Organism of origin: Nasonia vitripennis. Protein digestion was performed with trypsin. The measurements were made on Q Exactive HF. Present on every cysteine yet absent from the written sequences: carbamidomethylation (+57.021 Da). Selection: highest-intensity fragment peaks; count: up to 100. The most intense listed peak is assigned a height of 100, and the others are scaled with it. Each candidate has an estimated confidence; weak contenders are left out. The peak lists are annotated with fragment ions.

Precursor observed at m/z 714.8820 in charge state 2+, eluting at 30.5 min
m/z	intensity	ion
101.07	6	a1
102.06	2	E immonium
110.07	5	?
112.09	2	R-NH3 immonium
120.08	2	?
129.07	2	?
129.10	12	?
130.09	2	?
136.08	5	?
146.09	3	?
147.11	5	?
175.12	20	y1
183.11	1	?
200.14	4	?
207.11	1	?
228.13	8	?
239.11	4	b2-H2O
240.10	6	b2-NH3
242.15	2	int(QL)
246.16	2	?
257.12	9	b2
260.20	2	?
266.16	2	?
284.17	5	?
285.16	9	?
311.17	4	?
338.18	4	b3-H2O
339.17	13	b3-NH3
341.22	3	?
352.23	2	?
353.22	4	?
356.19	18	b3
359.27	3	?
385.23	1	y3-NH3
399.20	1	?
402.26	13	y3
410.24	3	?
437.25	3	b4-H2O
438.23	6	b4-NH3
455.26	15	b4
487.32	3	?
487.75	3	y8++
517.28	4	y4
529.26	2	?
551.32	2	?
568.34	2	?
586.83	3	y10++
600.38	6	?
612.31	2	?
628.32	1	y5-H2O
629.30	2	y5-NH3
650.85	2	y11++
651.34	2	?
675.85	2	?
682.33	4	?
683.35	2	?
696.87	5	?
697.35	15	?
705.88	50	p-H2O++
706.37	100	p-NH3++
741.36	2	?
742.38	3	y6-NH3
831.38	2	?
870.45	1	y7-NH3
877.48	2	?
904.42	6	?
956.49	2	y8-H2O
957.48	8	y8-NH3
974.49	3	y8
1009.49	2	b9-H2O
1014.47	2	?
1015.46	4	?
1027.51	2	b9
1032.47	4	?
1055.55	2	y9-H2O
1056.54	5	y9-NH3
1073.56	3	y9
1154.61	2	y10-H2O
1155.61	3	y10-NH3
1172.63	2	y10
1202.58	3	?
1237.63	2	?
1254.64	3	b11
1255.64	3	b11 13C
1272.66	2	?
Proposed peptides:
1. QQVVSQLEDARR	99%
Chemical formula: C58H101N21O21
Theoretical neutral mass: 1427.7481 Da
Precursor error: +0.9 ppm
Explained intensity: 67%
Bond coverage: 7 of 11
Organism: Nasonia vitripennis
Observed mass: 1427.749 Da
Order taken from the database: S5-E8, A10-R11
Likely co-fragmented peptide: LNGIQYENVDHK (2+, m/z 715.36): y1 147.11, b2 228.13, y2 284.17, b3 285.16, y3 399.20, y6 741.36, y7 904.42, y8 1032.47, y10 1202.58